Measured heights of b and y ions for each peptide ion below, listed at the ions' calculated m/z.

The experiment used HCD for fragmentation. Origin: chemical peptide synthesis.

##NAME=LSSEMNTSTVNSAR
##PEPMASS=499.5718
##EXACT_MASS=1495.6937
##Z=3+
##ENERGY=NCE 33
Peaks
'175.119','19' y1
'201.123','17' b2
'246.156','4' y2
'273.653','1' y5 2+
'288.155','1' b3
'324.177','1' y6 2+
'333.188','10' y3
'417.198','5' b4
'447.231','100' y4
'546.299','46' y5
'548.238','3' b5
'647.347','55' y6
'662.281','4' b6
'734.379','23' y7
'763.329','2' b7
'835.427','6' y8
'850.361','1' b8
'949.470','4' y9
'1080.510','2' y10

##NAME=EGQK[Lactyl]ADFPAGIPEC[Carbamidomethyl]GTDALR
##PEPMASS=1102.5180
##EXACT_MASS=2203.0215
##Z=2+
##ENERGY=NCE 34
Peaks
'175.119','76' y1
'315.130','36' b3
'359.240','100' y3
'474.267','30' y4
'515.246','34' b4
'848.378','29' b7

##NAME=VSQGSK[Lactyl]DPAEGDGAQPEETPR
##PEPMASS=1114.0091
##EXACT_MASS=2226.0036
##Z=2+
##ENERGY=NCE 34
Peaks
'175.119','10' y1
'187.108','3' b2
'272.172','24' y2
'315.166','2' b3
'372.188','5' b4
'373.219','20' y3
'459.220','4' b5
'502.262','15' y4
'659.336','4' b6
'727.331','4' y14 2+
'728.357','100' y6
'774.363','10' b7
'856.416','10' y7
'927.453','7' y8
'984.474','57' y9
'1071.495','3' b10
'1099.501','8' y10
'1156.523','47' y11
'1285.566','16' y12
'1356.603','8' y13
'1453.655','96' y14
'1568.682','20' y15
'1768.798','4' y16

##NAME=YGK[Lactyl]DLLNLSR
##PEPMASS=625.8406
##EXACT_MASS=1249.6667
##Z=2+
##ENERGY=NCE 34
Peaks
'175.119','21' y1
'221.092','7' b2
'262.151','19' y2
'375.235','13' y3
'421.208','32' b3
'489.278','41' y4
'515.798','4' y8 2+
'536.235','13' b4
'602.362','47' y5
'649.319','3' b5
'715.446','49' y6
'762.403','2' b6
'830.473','100' y7
'876.446','1' b7
'989.530','1' b8
'1030.589','21' y8
'1087.611','56' y9

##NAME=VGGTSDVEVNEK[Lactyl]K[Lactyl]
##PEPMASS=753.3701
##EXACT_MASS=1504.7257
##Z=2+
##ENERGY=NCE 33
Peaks
'157.097','23' b2
'214.119','30' b3
'548.293','29' y3
'662.336','73' y4
'761.404','73' y5
'890.447','100' y6
'989.515','57' y7
'1104.542','68' y8
'1191.574','83' y9
'1406.665','23' y12

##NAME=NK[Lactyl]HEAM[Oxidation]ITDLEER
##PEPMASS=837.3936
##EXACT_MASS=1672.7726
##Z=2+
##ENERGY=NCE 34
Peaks
'175.119','88' y1
'304.162','97' y2
'315.166','78' b2
'433.204','19' y3
'452.225','82' b3
'456.716','5' b7 2+
'546.288','100' y4
'581.268','49' b4
'652.305','29' b5
'661.315','28' y5
'680.314','28' y11 2+
'685.816','7' b11 2+
'762.363','46' y6
'799.340','16' b6
'875.447','42' y7
'1022.482','15' y8
'1093.519','43' y9
'1128.499','10' b9
'1222.562','35' y10
'1241.583','9' b10
'1359.621','10' y11

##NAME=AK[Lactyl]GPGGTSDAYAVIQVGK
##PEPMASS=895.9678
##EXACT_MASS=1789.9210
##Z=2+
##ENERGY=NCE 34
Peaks
'147.113','75' y1
'204.134','100' y2
'272.160','52' b2
'303.203','66' y3
'329.182','87' b3
'431.261','54' y4
'544.345','79' y5
'714.451','50' y7
'731.880','38' y15 2+
'760.391','17' y16 2+
'860.449','22' y17 2+
'877.514','27' y8
'948.551','37' y9
'1063.578','27' y10
'1150.610','37' y11
'1365.701','24' y14
'1462.754','22' y15
'1519.775','50' y16

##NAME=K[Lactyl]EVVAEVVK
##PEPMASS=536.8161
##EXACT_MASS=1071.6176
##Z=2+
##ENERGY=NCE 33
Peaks
'147.113','26' y1
'246.181','26' y2
'300.174','1' b5 2+
'330.166','64' b2
'345.250','15' y3
'372.237','2' y7 2+
'429.234','40' b3
'474.292','15' y4
'528.303','7' b4
'545.329','34' y5
'599.340','8' b5
'644.398','58' y6
'728.383','14' b6
'743.466','100' y7
'827.451','5' b7
'872.509','47' y8

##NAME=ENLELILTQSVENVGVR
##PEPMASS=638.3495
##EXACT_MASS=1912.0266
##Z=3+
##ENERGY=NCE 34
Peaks
'175.119','38' y1
'244.093','24' b2
'331.209','26' y3
'357.177','16' b3
'430.277','18' y4
'486.219','11' b4
'544.320','32' y5
'599.304','26' b5
'673.363','91' y6
'712.388','26' b6
'772.431','40' y7
'859.463','100' y8
'987.522','38' y9
'1088.569','24' y10
'1201.654','7' y11

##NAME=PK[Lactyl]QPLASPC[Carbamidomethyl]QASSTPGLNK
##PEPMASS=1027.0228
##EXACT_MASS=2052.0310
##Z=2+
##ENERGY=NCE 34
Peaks
'147.113','15' y1
'261.156','17' y2
'298.176','100' b2
'426.235','92' b3
'528.314','68' y5
'794.441','19' b7

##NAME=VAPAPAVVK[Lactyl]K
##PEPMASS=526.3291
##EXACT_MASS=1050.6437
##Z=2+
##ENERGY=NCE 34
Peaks
'147.113','6' y1
'171.113','10' b2
'268.166','14' b3
'339.203','3' b4
'347.229','16' y2
'357.231','100' y6 2+
'392.750','5' y7 2+
'436.255','5' b5
'441.276','19' y8 2+
'446.297','15' y3
'476.795','2' y9 2+
'507.293','1' b6
'545.366','15' y4
'616.403','16' y5
'713.456','96' y6
'784.493','17' y7
'881.545','23' y8
'952.583','1' y9

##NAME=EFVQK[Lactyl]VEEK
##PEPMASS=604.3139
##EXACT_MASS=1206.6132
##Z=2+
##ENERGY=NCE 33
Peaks
'147.113','100' y1
'276.155','37' y2
'277.118','66' b2
'504.266','29' y4
'704.383','71' y5
'832.441','71' y6
'931.509','64' y7

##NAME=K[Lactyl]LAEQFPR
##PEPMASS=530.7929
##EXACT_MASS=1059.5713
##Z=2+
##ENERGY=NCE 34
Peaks
'175.119','5' y1
'272.172','10' y2
'314.207','9' b2
'385.245','10' b3
'419.240','7' y3
'514.287','1' b4
'547.299','14' y4
'642.346','1' b5
'676.341','18' y5
'747.378','100' y6
'860.462','30' y7

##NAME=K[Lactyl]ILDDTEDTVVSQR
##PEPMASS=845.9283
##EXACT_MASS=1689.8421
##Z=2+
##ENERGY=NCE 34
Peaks
'175.119','100' y1
'314.207','20' b2
'390.210','8' y3
'489.278','9' y4
'657.345','10' b5
'689.394','12' y6
'804.421','27' y7
'1034.511','11' y9
'1149.538','14' y10
'1264.565','29' y11
'1377.649','41' y12